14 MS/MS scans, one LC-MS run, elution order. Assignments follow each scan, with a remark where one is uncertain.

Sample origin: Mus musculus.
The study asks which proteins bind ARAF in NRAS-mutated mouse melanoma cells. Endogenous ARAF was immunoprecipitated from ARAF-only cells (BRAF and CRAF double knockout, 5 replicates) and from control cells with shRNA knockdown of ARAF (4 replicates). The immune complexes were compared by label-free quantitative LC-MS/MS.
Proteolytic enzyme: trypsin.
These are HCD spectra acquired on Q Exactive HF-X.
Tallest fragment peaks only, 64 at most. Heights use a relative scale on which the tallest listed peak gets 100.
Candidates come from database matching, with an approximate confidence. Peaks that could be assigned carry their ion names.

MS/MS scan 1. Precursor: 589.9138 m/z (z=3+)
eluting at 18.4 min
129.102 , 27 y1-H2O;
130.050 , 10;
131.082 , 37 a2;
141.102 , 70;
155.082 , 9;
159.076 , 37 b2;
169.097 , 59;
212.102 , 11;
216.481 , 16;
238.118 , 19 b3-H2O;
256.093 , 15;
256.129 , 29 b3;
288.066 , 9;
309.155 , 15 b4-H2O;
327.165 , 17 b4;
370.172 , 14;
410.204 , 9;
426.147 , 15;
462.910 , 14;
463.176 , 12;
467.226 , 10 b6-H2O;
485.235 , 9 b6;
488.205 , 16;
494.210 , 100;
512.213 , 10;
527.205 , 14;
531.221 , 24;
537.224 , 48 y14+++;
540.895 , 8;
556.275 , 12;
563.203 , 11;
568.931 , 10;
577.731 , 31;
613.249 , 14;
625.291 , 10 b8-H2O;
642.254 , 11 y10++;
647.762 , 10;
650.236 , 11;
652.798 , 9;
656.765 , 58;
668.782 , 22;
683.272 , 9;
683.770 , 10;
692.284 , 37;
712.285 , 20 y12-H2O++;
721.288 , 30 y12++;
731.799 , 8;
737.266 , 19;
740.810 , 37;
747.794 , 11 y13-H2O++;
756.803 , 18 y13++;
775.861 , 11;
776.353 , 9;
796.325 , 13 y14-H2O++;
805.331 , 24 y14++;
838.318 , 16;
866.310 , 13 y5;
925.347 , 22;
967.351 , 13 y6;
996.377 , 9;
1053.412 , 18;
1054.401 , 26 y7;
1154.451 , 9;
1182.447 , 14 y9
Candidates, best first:
* GTPASATGASTSSHC(gsh)K | 85%
Precursor mass error: -0.2 ppm
Intensity explained: 35%
Backbone bonds with an ion: 8 of 15
Source protein: Treacle protein (Tcof1, O08784)
Position in protein: 566-581
Taxon: Mus musculus

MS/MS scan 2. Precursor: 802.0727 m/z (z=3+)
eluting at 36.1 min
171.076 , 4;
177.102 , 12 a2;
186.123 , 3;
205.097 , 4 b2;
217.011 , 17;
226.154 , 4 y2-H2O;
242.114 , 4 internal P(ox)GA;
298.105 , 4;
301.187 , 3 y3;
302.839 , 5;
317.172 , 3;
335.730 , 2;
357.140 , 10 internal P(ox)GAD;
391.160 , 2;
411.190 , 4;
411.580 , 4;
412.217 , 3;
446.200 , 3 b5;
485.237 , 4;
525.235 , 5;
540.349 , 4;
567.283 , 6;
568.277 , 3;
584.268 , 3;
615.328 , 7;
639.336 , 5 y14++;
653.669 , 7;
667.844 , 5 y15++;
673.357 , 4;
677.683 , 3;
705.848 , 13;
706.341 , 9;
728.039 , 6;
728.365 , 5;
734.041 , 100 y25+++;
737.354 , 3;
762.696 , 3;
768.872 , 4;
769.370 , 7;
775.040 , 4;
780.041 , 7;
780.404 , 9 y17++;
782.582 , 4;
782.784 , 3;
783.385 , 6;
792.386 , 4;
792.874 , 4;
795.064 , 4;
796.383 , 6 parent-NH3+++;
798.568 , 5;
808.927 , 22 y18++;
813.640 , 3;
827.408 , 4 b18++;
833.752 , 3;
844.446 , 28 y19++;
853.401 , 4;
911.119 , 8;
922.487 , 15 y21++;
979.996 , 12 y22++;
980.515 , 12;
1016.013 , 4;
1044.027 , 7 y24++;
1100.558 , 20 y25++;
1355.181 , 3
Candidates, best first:
* GFP(ox)GADGVAGPKGPSGERGAPGPAGPK | 40%

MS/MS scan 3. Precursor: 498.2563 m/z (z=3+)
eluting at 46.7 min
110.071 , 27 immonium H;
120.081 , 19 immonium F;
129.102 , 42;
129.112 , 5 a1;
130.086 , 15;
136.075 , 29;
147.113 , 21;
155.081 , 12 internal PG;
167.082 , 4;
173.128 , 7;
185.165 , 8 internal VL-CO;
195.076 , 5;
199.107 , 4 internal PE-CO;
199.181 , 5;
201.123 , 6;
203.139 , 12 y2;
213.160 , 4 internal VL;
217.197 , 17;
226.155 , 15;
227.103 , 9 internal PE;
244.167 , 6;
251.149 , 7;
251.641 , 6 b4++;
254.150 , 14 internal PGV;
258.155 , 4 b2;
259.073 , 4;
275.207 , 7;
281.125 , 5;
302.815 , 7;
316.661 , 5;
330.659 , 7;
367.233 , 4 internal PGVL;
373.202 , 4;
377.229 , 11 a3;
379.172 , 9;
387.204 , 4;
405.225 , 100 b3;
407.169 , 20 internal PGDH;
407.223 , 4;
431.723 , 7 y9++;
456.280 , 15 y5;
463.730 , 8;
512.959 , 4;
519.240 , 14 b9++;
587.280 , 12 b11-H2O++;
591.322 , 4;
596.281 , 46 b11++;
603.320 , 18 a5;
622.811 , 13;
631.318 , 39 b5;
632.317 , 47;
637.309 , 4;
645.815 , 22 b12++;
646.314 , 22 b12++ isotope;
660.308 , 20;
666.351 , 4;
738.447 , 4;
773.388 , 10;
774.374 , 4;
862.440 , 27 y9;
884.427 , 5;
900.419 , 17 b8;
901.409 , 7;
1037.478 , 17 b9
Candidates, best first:
* RTFPEPGDHPGVLA | 99%
Precursor mass error: +0.0 ppm
Intensity explained: 58%
Backbone bonds with an ion: 8 of 13
Source protein: Uridine-cytidine kinase 1 (Uck1, P52623)
Position in protein: 250-263
Taxon: Mus musculus

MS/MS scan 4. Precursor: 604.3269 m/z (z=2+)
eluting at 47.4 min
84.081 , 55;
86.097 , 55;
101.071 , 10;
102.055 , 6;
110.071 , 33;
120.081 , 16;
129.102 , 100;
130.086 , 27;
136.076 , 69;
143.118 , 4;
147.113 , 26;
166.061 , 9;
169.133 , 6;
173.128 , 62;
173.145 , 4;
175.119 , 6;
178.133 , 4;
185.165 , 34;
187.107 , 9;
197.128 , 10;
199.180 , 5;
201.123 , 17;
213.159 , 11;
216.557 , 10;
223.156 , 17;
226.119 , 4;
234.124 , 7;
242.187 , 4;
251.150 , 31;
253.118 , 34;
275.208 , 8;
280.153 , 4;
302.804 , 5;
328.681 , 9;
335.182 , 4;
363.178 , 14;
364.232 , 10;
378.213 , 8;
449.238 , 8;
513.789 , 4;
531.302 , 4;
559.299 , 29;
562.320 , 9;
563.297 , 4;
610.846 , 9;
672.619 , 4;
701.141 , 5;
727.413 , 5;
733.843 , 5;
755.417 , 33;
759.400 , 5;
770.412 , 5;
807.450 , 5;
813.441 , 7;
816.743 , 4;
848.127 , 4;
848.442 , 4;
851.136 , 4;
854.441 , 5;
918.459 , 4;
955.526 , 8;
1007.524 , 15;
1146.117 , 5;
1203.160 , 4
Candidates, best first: none found

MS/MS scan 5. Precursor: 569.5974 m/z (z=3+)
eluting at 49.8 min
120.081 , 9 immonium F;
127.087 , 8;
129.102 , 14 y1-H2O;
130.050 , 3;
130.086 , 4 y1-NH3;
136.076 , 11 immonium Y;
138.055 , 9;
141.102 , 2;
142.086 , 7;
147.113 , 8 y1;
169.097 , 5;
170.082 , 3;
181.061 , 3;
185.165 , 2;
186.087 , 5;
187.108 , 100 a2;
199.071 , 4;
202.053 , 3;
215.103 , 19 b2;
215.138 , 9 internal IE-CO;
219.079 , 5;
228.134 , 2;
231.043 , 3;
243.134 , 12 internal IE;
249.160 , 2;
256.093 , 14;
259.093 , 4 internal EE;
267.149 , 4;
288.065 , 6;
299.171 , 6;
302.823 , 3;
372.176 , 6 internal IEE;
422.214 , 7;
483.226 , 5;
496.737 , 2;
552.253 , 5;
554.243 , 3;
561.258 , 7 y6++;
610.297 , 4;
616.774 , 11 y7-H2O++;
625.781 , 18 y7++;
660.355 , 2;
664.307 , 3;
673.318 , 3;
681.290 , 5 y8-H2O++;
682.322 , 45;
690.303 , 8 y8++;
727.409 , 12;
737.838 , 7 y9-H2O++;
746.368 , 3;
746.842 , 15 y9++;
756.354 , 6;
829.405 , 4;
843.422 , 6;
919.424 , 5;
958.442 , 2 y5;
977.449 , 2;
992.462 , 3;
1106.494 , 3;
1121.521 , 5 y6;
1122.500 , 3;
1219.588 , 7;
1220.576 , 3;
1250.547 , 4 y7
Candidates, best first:
* DVIEEYFKC(gsh)KK | 80%

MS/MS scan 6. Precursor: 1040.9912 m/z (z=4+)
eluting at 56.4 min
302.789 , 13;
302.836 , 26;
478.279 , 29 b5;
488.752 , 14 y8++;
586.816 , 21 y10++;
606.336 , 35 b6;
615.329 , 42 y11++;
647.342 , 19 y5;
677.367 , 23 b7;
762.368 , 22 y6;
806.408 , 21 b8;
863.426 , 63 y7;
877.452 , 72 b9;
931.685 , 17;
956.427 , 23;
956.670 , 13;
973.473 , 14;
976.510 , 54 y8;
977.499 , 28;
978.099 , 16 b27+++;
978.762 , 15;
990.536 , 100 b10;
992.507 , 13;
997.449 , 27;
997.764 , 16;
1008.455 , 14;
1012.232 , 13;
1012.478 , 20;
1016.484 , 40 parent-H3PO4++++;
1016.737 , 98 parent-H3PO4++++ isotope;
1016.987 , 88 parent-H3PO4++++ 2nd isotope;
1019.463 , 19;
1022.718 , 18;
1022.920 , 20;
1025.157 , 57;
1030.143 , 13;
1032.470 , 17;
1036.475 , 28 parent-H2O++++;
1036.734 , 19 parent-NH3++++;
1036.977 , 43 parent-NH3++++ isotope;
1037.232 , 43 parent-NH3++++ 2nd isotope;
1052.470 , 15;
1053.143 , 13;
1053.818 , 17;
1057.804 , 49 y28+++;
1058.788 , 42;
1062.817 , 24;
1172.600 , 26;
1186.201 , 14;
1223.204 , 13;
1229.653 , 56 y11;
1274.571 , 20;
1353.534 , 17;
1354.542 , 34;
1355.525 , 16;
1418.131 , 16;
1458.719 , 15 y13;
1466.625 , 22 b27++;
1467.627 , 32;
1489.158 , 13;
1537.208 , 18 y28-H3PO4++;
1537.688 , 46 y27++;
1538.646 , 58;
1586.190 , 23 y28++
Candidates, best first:
* AVAVHQAEALPGPS(ph)LDQWHRSAGEDNDGPVLTDEQKSR | 50%
* AVAVHQAEALPGPSLDQWHRS(ph)AGEDNDGPVLTDEQKSR | 30%
The peaks do not settle the modification site.

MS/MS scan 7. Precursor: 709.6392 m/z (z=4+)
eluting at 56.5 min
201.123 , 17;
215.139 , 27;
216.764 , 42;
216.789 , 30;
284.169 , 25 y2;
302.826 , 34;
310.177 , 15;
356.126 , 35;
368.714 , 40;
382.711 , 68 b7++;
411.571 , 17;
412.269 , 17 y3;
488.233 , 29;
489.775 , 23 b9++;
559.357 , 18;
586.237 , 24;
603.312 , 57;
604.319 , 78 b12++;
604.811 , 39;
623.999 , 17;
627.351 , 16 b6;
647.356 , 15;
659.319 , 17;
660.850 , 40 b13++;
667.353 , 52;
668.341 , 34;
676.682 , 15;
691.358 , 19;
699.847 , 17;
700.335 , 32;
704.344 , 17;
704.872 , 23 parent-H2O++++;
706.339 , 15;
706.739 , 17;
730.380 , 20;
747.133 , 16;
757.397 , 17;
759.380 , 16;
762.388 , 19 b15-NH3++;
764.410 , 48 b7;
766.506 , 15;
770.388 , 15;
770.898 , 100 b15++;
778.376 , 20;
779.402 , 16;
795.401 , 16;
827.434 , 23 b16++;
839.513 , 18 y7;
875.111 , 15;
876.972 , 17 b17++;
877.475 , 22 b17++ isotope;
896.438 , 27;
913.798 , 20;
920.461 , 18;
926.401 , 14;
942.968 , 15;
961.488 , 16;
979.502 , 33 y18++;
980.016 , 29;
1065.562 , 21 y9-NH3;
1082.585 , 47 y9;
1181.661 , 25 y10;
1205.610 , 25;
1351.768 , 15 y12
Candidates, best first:
* NLRVGSHITGGDIYGIVNENSLIKHK at M+1 | 99%
Intensity explained: 40%
Backbone bonds with an ion: 13 of 25
Source protein: V-type proton ATPase catalytic subunit A (Atp6v1a, P50516)
Position in protein: 140-165
Taxon: Mus musculus

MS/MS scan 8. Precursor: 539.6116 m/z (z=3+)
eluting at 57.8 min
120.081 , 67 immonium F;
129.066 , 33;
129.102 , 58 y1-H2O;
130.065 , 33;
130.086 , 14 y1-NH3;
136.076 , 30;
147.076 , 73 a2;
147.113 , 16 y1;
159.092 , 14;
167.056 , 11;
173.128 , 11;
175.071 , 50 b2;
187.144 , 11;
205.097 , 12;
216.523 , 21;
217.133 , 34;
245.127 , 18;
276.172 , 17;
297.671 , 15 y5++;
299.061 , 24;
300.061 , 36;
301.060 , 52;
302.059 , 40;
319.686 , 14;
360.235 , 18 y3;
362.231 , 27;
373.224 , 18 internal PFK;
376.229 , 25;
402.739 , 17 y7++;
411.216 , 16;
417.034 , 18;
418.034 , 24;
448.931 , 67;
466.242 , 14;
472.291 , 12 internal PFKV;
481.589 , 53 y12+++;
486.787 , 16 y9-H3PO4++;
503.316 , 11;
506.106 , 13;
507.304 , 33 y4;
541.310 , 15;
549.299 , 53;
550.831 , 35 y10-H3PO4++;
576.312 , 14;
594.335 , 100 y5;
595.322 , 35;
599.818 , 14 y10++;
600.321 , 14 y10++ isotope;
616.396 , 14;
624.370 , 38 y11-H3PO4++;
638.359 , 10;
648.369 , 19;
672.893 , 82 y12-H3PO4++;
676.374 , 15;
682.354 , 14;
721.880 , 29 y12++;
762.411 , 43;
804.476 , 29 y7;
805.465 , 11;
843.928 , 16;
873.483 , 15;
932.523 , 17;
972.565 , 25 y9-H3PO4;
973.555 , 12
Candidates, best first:
* SSPFKVS(ph)PLSFGRK | 98%
Precursor mass error: +0.4 ppm
Intensity explained: 47%
Backbone bonds with an ion: 7 of 13
Source protein: Caveolae-associated protein 2 (Cavin2, Q63918)
Position in protein: 287-300
Taxon: Mus musculus

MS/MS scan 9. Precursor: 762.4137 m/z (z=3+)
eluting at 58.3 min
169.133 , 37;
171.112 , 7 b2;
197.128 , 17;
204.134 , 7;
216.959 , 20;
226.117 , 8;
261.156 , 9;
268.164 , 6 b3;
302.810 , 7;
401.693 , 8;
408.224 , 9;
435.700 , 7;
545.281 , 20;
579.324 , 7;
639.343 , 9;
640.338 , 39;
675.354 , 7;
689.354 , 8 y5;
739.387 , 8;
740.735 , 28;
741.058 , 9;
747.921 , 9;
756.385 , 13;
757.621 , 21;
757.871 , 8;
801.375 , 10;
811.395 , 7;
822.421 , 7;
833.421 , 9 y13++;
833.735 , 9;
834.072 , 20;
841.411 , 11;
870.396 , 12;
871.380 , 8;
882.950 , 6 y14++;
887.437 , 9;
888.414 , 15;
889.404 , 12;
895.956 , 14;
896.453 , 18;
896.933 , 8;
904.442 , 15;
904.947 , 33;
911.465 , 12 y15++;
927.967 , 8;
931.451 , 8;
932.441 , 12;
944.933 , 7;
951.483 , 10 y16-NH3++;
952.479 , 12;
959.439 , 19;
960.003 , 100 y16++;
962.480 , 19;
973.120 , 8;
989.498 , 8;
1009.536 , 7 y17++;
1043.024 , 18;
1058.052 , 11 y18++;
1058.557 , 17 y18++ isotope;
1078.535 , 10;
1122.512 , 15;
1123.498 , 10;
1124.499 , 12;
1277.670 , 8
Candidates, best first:
* AVPVPGVNIEEHLQLRQEEK | 90%
Precursor mass error: +0.8 ppm
Intensity explained: 22%
Backbone bonds with an ion: 7 of 19
Source protein: E3 ubiquitin-protein ligase MYCBP2 (Mycbp2, Q7TPH6)
Position in protein: 843-862
Taxon: Mus musculus

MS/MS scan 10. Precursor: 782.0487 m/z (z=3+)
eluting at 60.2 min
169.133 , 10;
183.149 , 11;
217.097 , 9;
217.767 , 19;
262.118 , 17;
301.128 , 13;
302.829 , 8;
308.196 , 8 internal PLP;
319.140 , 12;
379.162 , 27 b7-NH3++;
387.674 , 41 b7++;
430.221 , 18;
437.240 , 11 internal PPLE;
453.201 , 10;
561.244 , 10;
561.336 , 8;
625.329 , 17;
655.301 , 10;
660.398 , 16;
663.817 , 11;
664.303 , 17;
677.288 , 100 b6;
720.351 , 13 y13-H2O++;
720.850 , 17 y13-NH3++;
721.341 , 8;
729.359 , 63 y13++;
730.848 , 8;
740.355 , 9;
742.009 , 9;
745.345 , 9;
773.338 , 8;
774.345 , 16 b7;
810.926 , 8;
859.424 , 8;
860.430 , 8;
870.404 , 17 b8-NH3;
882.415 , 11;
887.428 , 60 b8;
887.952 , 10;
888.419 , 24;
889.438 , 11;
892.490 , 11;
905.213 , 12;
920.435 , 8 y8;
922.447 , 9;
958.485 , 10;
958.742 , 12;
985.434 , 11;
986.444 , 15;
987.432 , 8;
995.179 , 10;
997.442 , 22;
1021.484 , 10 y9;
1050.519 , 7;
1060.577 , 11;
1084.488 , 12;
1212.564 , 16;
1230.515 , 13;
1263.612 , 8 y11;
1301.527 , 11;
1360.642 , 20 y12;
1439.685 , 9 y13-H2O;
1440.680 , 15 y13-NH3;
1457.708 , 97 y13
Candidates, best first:
* FDKDGNPLPPLETNTENSKN(deam)L | 30%
* FDKDGNPLPPLETN(deam)TENSKNL | 30%
* FDKDGNPLPPLETNTEN(deam)SKNL | 25%
The peaks do not settle the modification site.
Source protein: BC005685 protein (BC005685, Q99J11)
Position in protein: 384-404
Taxon: Mus musculus

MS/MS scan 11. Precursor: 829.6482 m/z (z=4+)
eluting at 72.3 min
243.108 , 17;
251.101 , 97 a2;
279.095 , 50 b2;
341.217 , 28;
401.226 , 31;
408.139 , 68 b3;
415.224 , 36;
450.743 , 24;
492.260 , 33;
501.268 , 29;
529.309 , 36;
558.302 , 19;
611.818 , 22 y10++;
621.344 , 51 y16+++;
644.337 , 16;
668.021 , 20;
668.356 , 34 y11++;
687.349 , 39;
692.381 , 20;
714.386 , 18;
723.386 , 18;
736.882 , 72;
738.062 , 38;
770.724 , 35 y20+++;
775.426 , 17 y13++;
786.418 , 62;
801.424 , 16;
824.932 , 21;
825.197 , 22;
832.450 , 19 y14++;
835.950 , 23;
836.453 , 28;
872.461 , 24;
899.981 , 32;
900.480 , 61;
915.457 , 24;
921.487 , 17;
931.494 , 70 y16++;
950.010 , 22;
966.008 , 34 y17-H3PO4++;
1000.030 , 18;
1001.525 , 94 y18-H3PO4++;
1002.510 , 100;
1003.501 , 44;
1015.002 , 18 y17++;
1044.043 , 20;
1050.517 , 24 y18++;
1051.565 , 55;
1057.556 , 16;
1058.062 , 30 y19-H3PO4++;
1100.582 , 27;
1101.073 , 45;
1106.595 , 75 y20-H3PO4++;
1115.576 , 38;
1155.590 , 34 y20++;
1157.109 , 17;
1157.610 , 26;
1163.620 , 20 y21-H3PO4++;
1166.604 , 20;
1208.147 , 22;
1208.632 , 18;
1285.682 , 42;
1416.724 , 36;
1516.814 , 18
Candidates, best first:
* DYEIENQNPLAS(ph)PTNTLLGSAKEQRYQR | 90%
Precursor mass error: +2.1 ppm
Intensity explained: 36%
Backbone bonds with an ion: 10 of 27
Source protein: FMR1-interacting protein NUFIP2 (Nufip2, Q5F2E7)
Position in protein: 615-642
Taxon: Mus musculus

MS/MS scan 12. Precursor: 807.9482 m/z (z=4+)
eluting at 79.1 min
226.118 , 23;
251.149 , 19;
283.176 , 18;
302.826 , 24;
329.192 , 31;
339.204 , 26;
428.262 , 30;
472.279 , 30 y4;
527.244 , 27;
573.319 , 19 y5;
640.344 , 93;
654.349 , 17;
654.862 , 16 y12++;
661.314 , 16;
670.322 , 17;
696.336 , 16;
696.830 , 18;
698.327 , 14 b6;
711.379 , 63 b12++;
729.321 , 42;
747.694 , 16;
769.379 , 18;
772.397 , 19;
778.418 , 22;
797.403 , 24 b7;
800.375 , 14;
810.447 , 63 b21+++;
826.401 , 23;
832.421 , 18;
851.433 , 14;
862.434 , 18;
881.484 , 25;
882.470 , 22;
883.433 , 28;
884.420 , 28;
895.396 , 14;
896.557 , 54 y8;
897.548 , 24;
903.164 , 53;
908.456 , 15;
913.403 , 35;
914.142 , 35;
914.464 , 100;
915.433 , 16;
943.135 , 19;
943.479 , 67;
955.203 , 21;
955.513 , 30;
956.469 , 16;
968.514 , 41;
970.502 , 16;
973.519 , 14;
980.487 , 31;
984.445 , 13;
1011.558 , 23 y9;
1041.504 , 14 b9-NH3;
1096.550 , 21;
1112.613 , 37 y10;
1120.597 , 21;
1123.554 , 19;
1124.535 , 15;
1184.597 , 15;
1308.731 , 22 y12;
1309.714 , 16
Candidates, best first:
* TPLEQEVFNLLHKNKQPVTDPLLTPVEK at M+1 | 90%
Intensity explained: 22%
Backbone bonds with an ion: 10 of 27
Source protein: U3 small nucleolar RNA-associated protein 14 homolog A (Utp14a, Q640M1)
Position in protein: 182-209
Taxon: Mus musculus

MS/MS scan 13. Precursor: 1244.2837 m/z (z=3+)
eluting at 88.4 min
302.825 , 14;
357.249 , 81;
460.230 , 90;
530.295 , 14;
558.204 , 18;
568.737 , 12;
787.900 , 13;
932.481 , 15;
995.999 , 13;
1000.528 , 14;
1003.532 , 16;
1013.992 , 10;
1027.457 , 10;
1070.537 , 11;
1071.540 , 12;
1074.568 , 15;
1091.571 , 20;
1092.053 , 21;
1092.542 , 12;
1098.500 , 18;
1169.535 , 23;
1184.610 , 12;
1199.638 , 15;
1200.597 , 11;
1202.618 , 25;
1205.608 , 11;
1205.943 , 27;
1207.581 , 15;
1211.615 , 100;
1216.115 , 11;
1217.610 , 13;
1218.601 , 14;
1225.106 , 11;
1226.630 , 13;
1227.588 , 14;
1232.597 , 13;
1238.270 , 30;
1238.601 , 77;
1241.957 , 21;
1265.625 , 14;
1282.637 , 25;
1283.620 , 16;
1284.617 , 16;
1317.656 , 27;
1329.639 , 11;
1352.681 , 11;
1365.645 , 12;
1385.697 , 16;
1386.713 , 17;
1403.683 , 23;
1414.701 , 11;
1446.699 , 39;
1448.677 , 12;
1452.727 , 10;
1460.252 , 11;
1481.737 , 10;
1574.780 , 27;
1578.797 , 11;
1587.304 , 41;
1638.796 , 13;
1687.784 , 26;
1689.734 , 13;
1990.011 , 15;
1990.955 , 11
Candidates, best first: not identified

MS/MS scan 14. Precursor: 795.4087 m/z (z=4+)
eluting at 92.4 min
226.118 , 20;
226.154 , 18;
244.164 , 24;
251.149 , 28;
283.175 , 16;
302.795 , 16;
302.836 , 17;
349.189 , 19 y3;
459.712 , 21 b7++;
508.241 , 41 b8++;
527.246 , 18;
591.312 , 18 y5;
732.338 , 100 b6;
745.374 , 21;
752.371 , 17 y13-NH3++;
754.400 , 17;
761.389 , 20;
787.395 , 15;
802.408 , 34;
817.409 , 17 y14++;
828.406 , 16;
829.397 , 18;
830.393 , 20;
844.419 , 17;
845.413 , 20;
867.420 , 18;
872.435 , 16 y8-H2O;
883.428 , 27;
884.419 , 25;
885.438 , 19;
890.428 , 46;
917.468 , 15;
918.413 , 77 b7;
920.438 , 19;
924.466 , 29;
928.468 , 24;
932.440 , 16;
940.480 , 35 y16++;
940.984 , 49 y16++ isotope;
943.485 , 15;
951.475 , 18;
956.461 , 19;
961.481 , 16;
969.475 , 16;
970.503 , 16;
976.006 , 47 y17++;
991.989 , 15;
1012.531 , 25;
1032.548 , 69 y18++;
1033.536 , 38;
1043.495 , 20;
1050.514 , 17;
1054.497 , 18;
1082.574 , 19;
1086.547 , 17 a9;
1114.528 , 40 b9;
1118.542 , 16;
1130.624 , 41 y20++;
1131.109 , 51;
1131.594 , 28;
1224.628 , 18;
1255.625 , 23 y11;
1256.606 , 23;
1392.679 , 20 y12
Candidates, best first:
* GERNFQWPVLAFVIQHHDLEGLEIAMK at M+1 | 70%